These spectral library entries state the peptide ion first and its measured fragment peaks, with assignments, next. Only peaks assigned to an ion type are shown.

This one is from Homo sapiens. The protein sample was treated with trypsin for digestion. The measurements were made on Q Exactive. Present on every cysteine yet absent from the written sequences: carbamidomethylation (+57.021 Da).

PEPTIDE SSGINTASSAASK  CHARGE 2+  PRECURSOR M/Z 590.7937
129.102 999 y1-18
147.112 520 y1
214.083 607 b3-18
216.134 268 y2-18
232.093 452 b3
234.145 139 y2
305.180 130 y3
550.283 192 y6
621.321 394 y7
722.367 446 y8
836.408 999 y9
Conf.: confident, 99%